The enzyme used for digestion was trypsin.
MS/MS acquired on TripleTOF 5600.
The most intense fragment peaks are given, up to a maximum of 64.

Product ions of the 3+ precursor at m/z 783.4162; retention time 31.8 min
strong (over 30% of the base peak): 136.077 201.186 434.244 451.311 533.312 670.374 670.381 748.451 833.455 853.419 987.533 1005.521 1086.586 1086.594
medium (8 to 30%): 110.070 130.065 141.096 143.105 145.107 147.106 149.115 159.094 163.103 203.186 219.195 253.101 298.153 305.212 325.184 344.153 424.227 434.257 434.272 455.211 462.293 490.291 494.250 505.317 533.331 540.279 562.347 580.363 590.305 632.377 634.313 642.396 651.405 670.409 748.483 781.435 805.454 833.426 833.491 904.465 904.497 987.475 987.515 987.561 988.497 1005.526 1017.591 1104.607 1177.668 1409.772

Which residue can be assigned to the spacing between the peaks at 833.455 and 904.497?
The residue mass of alanine (A) is 71.037, which matches the gap of 71.042.

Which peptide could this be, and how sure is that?
- [+304.2054]-EVHYATVYWM[+15.9949]PAEK[+304.2054] [confident]

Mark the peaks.
110.07	imm(H)
136.08	imm(Y)
159.09	imm(W)
305.21	intact tag
434.26	b1
451.31	y1
533.33	b2
562.35	y2-H2O
580.36	y2
642.40	a3
651.41	y3
670.38	b3
748.45	y4
805.45	a4
833.46	b4
904.50	b5
987.52	b6-H2O
1005.53	b6
1086.59	b7-H2O
1104.61	b7

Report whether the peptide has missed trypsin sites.
Zero missed sites.

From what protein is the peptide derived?
Phospholipase B-like (PLBD1, A0ABI7ZFE1), residues 57 to 70.

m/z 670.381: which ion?
m/z 670.381 represents b3, namely the first 3 residues (EVH), charge 1+.

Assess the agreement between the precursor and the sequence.
A theoretical m/z of 783.4117 puts the error at +5.8 ppm.